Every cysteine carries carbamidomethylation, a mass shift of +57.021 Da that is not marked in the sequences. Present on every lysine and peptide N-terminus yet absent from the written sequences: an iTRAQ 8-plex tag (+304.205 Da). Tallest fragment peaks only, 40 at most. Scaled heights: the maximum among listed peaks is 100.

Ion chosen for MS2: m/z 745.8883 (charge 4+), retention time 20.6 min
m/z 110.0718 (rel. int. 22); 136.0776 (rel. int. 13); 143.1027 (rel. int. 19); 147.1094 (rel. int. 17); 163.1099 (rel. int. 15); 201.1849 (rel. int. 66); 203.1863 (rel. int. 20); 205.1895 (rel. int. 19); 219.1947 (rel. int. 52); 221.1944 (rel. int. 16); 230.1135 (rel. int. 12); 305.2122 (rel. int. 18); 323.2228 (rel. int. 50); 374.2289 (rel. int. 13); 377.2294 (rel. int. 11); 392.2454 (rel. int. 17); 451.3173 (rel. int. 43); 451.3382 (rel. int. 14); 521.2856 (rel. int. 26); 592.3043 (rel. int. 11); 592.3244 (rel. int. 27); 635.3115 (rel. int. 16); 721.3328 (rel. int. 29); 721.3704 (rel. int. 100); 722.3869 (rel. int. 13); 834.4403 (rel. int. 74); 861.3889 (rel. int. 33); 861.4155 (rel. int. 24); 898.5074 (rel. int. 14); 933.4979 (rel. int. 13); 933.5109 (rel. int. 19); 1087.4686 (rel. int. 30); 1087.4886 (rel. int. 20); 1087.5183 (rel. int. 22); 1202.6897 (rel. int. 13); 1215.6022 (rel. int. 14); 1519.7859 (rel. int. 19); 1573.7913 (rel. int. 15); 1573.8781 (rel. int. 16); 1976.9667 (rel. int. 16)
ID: SEAELVATQLDKPEPEEETTR
Confidence in the match: 99%
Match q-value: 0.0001 | Order not fixed by the main ion series: A7-D11, P13-E14, P15-E16, E17-R21
Fragment matches:
y5+: 635.3115
y7+: 861.3889
y9+: 1087.4886
y10+: 1519.7859
b1+: 392.2454
b2+: 521.2856
b3+: 592.3244
b4+: 721.3704
b5+: 834.4403
b6+: 933.5109
tag ion: 305.2122

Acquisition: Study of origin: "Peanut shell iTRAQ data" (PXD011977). Biological source: Arachis hypogaea. The sample: run type: fraction series; material: shell; extract: high-pH reversed-phase peptide fraction; itraq channels: mixed treatment conditions. Digestion enzyme: trypsin. Instrument: TripleTOF 5600.